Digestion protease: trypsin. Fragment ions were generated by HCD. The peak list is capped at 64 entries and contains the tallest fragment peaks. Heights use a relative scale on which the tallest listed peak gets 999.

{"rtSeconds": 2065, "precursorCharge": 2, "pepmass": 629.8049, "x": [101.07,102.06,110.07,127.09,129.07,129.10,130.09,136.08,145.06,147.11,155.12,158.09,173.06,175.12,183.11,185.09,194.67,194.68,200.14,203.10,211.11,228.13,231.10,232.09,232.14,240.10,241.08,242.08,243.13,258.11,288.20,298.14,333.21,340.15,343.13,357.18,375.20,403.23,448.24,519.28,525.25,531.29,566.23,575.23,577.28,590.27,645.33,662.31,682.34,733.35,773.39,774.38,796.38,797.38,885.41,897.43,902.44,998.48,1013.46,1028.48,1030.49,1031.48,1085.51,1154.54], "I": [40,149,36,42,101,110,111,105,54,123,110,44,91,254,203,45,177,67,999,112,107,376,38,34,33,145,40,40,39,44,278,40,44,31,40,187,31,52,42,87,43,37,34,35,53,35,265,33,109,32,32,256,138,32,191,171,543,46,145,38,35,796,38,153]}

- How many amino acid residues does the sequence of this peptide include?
  A total of 10 residues.

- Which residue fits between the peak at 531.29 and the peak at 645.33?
  The residue matching the gap of 114.04 is asparagine (N), residue mass 114.04.

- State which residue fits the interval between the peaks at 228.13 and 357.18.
  It works out to 129.05, which fits glutamate (E) (residue mass 129.04).

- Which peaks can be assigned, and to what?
  101.07: immonium Q
102.06: immonium E
158.09: y(1)-NH3
175.12: y(1)
200.14: a(2)
211.11: b(2)-NH3
228.13: b(2)
240.10: internal EQ-H2O
243.13: internal LE
258.11: internal EQ
288.20: y(2)
340.15: b(3)-NH3
357.18: b(3)
403.23: y(3)
531.29: y(4)
645.33: y(5)
774.38: y(6)
885.41: y(7)-NH3
902.44: y(7)
1013.46: y(8)-H2O
1031.48: y(8)

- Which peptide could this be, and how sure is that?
  1) NLEQENQN[Deamidated]LR	very high

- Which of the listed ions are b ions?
  b2 and b3.

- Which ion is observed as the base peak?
  The m/z 200.14 peak is a(2), meaning the first 2 residues (NL), charge 1+, minus CO.

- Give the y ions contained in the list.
  y1, y2, y3, y4, y5, y6, y7 and y8.